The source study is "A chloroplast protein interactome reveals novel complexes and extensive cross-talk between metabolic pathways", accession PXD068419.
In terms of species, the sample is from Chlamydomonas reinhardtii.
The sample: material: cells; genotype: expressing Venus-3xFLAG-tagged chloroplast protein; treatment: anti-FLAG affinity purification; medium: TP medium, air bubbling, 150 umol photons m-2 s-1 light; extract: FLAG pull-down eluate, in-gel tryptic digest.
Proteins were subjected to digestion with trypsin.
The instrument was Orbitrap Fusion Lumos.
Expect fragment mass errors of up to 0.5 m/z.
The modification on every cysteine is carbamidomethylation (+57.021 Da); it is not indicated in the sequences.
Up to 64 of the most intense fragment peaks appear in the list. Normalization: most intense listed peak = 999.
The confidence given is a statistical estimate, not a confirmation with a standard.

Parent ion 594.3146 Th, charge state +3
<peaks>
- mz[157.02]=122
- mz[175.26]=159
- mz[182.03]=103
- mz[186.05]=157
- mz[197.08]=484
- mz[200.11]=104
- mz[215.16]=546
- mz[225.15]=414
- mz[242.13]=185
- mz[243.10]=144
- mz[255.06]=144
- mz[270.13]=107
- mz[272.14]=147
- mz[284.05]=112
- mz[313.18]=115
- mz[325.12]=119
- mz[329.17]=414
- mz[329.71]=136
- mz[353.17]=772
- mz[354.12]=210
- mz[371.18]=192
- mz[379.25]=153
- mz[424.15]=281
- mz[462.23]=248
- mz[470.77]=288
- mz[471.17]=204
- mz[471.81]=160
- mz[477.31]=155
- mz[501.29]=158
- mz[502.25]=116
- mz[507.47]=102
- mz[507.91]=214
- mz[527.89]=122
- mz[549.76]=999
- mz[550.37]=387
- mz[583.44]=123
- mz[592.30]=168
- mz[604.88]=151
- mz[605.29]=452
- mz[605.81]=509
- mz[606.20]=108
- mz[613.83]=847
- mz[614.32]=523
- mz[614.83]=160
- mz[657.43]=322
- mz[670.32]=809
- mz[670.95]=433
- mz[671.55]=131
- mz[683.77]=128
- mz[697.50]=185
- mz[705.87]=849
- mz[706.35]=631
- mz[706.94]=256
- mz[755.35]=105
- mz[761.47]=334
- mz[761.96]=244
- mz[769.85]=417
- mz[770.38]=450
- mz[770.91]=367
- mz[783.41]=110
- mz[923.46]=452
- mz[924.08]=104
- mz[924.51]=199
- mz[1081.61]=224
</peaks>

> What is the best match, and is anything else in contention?
ELQALQGTPADRTQPR
How sure: 0.99

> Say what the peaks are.
y(1)-H2O = 157.02 | y(1) = 175.26 | a(2) = 215.16 | b(2)-H2O = 225.15 | y(2)-NH3 = 255.06 | y(2) = 272.14 | y(5)^2 = 329.17 | b(3)-H2O = 353.17 | b(3)-H2O M+1 = 354.12 | b(3) = 371.18 | b(4)-H2O = 424.15 | y(8)^2 = 470.77 | y(4) = 501.29 | y(10)^2 = 549.76 | y(11)^2 = 613.83 | y(5) = 657.43 | y(12)^2 = 670.32 | y(13)^2 = 705.87 | b(14)^2 or y(6)-NH3 = 755.35 | y(14)^2 = 770.38